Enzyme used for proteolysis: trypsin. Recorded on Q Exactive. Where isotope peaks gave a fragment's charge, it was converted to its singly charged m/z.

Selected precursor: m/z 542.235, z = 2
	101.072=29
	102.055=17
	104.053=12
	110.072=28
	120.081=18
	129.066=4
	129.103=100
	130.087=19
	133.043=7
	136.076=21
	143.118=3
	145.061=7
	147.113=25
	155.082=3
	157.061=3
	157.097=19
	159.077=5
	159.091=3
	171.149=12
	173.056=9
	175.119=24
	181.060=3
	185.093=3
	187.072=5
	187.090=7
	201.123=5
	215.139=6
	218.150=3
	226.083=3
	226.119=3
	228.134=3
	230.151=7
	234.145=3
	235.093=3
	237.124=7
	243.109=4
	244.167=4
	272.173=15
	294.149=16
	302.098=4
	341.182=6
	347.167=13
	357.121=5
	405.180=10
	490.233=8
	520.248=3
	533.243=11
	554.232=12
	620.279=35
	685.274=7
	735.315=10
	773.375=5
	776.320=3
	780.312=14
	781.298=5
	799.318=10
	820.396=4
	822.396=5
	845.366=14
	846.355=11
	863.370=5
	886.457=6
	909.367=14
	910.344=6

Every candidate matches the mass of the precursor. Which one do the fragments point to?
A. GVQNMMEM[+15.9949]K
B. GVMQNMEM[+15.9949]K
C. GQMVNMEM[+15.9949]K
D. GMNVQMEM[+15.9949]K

The answer is A. Number of matched b and y ions: 6 for A, 4 for B, 3 for C and 3 for D.

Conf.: near certain
Peak annotations:
y1 147.113
y2 294.149
y4 554.232
y5 685.274
y6 799.318
b2 157.097
y1-NH3 130.087
y2-CH4SO 230.151
y3-H2O 405.180
y4-CH4SO 490.233
y6-CH4SO 735.315
y7-H2O 909.367
y7-NH3 910.344
a2 129.103
imm Q 101.072
imm E 102.055
imm M 104.053